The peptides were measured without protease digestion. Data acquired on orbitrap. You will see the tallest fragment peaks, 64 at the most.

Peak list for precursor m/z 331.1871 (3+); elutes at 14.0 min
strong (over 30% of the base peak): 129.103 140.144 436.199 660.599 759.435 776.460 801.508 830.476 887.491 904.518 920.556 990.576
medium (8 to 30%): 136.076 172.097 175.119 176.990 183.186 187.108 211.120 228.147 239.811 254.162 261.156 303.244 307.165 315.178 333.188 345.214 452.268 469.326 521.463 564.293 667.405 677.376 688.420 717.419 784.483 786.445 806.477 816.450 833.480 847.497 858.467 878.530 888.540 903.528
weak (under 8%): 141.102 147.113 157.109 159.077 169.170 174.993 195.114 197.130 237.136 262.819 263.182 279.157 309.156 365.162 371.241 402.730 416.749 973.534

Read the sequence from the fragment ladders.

Converting the precursor at m/z 331.1871 (3+) to neutral mass gives 990.539 Da.

Starting from water plus a proton (19.018), the y series reads from the C-terminus:
y(n) 365.162: +346.144 = unidentified residues
y(n) 436.199: +71.037 = A
y(n) 564.293: +128.094 = K
y(n) 677.376: +113.083 = L/I
y(n) 833.480: +156.104 = R
y(n) 904.518: +71.038 = A
Subtracting the last y ion from MH+: 87.03 = S

The b-ion series, read from the N-terminus, with a start of 1.007 (one proton):
b2 159.077: +158.070 = possibly A + S, or G + T (order not shown)
b3 315.178: +156.101 = R

That gives SARLKA[346.144]; these steps do not settle the rest. Mass does not tell L from I, so L stands for either.

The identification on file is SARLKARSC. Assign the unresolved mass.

RSC accounts for the 346.144 gap (calc. 346.142).
The peptide's calculated mass is 990.539 Da.

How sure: 99%
Peaks accounted for:
- 365.162: y(3)
- 436.199: y(4)
- 564.293: y(5)
- 677.376: y(6)
- 833.480: y(7)
- 904.518: y(8)
- 159.077: b(2)
- 315.178: b(3)
- 816.450: y(7)-NH3
- 887.491: y(8)-NH3
- 469.326: internal-ARLK